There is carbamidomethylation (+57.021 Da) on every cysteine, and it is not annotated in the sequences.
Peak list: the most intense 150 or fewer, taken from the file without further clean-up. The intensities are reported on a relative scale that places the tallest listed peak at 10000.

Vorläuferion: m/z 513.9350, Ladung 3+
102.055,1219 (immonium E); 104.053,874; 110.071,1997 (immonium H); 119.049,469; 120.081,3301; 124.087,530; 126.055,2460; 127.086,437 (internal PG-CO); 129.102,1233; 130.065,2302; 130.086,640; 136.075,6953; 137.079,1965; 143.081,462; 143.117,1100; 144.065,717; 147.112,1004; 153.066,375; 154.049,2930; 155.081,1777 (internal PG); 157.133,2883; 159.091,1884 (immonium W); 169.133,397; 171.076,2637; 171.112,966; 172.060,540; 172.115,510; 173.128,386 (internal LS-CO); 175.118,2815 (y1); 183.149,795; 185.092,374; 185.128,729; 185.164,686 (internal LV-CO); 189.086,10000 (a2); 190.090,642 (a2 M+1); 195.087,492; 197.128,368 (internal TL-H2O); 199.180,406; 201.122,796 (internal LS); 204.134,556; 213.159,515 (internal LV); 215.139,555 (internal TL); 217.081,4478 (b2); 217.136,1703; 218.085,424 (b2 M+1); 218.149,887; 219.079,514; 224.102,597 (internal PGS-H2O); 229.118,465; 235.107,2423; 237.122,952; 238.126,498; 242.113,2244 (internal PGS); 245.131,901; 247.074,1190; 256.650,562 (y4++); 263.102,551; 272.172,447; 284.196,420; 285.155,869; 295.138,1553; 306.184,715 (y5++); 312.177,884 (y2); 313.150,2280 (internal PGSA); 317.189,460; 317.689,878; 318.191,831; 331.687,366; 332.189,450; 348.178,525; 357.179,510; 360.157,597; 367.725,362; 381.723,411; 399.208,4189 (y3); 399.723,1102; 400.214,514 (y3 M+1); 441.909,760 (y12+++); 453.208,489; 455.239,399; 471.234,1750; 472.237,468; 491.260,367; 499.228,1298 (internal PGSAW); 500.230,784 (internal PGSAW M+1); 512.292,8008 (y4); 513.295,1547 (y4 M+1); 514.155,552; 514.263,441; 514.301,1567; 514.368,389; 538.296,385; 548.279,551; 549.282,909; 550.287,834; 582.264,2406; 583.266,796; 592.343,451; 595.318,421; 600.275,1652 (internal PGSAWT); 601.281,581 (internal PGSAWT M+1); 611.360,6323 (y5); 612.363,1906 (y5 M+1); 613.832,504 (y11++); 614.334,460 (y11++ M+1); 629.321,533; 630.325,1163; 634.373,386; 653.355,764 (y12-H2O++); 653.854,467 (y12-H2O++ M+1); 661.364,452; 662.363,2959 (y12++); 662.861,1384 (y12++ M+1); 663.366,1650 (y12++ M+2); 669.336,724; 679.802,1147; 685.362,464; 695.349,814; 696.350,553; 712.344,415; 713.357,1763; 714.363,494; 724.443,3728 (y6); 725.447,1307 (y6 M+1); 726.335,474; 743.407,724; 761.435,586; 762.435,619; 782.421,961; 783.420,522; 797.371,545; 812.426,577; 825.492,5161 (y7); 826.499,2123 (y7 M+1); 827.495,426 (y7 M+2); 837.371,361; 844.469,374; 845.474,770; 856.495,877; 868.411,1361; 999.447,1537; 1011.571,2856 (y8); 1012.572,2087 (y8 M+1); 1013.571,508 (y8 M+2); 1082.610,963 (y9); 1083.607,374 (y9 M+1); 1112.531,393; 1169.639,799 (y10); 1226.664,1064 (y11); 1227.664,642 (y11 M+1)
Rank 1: SEPGSAWTLVLSHR [almost certain, 99%]
Modified residues: none
Error: -0.6 ppm
Share of listed intensity explained: 51%
Order not fixed by the main ion series: S1-E2

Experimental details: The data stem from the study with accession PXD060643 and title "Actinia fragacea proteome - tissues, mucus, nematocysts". The analysed material came from Actinia fragacea. The sample: material: nematocysts; extract: SDT buffer protein extract, trypsin digest. Digestion of the proteins employed trypsin. Mass spectrometer used: Q Exactive HF.